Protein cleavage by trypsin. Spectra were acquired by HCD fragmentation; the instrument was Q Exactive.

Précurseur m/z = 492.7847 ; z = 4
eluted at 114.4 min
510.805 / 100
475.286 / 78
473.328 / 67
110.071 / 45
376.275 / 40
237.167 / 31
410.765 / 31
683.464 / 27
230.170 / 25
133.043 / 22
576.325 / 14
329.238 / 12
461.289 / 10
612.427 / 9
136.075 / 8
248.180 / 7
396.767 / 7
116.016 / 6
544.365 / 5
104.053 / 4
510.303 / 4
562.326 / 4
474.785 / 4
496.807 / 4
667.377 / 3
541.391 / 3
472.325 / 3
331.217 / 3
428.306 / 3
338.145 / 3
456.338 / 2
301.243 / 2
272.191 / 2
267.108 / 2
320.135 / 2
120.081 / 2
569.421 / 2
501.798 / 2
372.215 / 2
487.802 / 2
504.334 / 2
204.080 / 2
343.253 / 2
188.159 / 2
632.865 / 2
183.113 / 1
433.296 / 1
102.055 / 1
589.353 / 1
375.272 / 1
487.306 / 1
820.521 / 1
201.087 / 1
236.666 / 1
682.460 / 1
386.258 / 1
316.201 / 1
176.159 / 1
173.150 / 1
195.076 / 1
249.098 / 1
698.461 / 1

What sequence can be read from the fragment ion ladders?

Charge 4+ and m/z 492.7847 put the neutral mass of the precursor at 1967.110 Da.

y ladder as read from the C-terminus, with water plus a proton (19.018) as the base:
y1 376.275: +357.257 = K(+229.16)
y2 473.328: +97.053 = P
y3 544.365: +71.037 = A
Subtracting the last y ion from MH+: 1423.75 = an unread stretch

The b series is read from the N-terminus and starts from a proton (1.007):
b1 329.238: +328.231 = V with the terminal +229.16
b2 428.306: +99.068 = V
b3 541.391: +113.085 = L/I
b4 612.427: +71.036 = A
b5 683.464: +71.037 = A
b6 820.521: +137.057 = H

Between the cleavages of b 820.521 and y 544.365, by the precursor mass: 604.24 = an unread stretch

Together the steps give [TMT6plex]-VVLAAH[604.24 Da]APK[TMT6plex], with each open stretch written as its mass. L = Leu or Ile.

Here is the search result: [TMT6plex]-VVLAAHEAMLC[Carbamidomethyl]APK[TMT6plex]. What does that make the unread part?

The gap of 604.24 is EAMLC[Carbamidomethyl], calculated 604.235.
Its calculated mass is 1967.110 Da, and the precursor gives 1967.110.

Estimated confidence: almost certain, 99%
Marked peaks: Imm-E (102.055) | Imm-M (104.053) | Imm-H (110.071) | Imm-C(cam) (133.043) | internal-EA (201.087) | whole tag (230.170) | y2++ (237.167) | internal-HE-H2O (249.098) | internal-HE (267.108) | a1+ (301.243) | internal-AHE-H2O (320.135) | b1+ (329.238) | internal-AHE (338.145) | y1+ (376.275) | b6++ (410.765) | b2+ (428.306) | y2+ (473.328) | b7++ (475.286) | b8-H2O++ (501.798) | b8++ (510.805) | b3+ (541.391) | y3+ (544.365) | b9++ (576.325) | b4+ (612.427) | b10++ (632.865) | b5+ (683.464) | b6+ (820.521)